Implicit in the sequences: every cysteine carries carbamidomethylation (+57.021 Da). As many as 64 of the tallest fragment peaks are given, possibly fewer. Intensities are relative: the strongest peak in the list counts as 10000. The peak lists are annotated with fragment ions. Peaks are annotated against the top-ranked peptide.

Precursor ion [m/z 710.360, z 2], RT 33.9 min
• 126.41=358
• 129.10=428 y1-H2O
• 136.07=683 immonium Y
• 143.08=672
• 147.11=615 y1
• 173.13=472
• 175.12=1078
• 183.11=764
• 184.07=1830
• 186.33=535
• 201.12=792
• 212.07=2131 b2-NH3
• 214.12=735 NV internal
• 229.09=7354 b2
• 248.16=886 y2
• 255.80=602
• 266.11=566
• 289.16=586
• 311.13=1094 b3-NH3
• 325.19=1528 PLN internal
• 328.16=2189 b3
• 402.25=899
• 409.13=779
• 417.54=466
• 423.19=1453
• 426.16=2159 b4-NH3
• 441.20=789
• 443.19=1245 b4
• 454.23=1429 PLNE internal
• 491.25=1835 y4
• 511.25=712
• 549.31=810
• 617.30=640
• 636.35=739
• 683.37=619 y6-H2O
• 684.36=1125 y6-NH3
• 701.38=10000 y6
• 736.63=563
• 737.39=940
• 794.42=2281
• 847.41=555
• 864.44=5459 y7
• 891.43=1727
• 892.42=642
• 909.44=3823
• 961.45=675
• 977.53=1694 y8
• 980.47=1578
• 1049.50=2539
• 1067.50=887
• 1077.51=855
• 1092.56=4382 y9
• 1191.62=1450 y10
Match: NNVDIYPLNETK, probability 0.99
Molecular formula: C62H98N16O22
Calculated monoisotopic mass: 1418.7042 Da
Share of listed intensity explained: 60%
Protein match: U3 small nucleolar RNA-associated protein 9 (UTP9, P38882)
Position in protein: 28-39
Taxon: Saccharomyces cerevisiae
Measured neutral mass: 1418.705 Da
Residues whose order the peaks leave open: P7-L8, N9-E10

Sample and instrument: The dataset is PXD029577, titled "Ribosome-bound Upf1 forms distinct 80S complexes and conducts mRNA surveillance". Sample organism: Saccharomyces cerevisiae. The study asks when and how the nonsense-mediated mRNA decay factors Upf1, Upf2 and Upf3 associate with ribosomes in yeast. FLAG-tagged wild-type and mutant Upf proteins were immunopurified with their bound ribosomes, and the input and immunopurified ribosome fractions were analysed by mass spectrometry. Biological triplicates of each strain were measured in technical triplicate. Experimental condition: method: Orbitrap Fusion Lumos, C-terminal FLAG tag dataset. Peptides were generated by digestion with trypsin.